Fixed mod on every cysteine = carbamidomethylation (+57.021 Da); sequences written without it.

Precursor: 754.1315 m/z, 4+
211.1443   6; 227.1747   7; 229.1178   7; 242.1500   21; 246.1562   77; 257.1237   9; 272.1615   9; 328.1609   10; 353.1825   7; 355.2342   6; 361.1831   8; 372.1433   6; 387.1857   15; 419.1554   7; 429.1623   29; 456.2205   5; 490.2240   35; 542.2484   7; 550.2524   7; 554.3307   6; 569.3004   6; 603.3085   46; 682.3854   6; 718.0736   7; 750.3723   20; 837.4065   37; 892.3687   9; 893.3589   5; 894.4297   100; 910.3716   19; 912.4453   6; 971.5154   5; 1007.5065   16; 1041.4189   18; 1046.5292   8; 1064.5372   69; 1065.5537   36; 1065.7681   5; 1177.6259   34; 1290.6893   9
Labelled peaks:
- y2, 246.1562
- y3, 361.1831
- y4, 490.2240
- y5, 603.3085
- y6, 750.3723
- y7, 837.4065
- y8, 894.4297
- y9, 1007.5065
- y10, 1064.5372
- y11, 1177.6259
- y12, 1290.6893
- b3, 272.1615
- b4, 387.1857
- b5, 550.2524
- b9, 910.3716
- b10, 1041.4189
- y10-H2O, 1046.5292
- b9-H2O, 892.3687
- int. LL, 227.1747
- int. ID, 229.1178
- int. LQ, 242.1500
- int. QQ, 257.1237
- int. QAQ, 328.1609
- int. QLL, 355.2342
- int. QAQQ, 456.2205
Sequence: SAIDYSDSAMLQAQQLLLGLGSFLEDAR at M+1 [90%]
Mods: none
Formula: C131H210N34O45S
Theoretical neutral mass: 3011.4910 Da
Matched intensity: 81%
Bond coverage: 16 of 27
Neutral mass: 3012.497 Da (M+1 peak)

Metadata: The sample comes from Homo sapiens. The sample: material: cell line; strain: OVSAHO. The protein sample was treated with trypsin for digestion. MS2 fragmentation method: HCD.